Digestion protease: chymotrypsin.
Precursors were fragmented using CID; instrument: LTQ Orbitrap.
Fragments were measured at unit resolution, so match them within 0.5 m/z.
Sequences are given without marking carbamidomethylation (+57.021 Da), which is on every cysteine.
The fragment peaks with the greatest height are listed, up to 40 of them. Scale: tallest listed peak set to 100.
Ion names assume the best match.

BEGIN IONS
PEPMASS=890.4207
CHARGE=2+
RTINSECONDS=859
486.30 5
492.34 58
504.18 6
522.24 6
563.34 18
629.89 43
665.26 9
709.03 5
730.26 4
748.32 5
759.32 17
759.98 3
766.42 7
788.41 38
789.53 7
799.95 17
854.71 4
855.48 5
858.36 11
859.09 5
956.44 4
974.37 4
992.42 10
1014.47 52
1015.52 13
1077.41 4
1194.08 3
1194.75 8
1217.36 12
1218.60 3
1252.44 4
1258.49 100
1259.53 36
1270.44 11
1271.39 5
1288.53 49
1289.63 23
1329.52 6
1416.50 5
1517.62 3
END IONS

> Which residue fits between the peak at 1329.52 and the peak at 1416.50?
With a residue mass of 87.03, serine (S) matches the gap of 86.98.

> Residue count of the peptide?
It contains 16 residues.

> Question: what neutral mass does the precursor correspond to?
Evaluating 2 × (m/z − 1.00728) gives 1778.827 Da.

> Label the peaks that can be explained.
492.34 (y4), 563.34 (y5), 788.41 (y7), 1014.47 (y9), 1258.49 (y11), 629.89 (y11²⁺), 1329.52 (y12), 665.26 (y12²⁺), 1416.50 (y13), 709.03 (y13²⁺), 1517.62 (y14), 759.32 (y14²⁺), 522.24 (b5), 766.42 (b7), 992.42 (b9), 1217.36 (b11), 1288.53 (b12), 504.18 (b5-H2O), 748.32 (b7-H2O), 974.37 (b9-H2O), 1270.44 (b12-H2O), 799.95 (b15²⁺ or y15-H2O²⁺), 789.53 (y7+i), 1015.52 (y9+i), 1259.53 (y11+i), 1271.39 (b12-H2O+i), 1289.63 (b12+i)

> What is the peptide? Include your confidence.
YVTSAPM[Oxidation]PEPQAPGRY
Confidence: very high

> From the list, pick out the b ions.
b5, b7, b9, b11 and b12.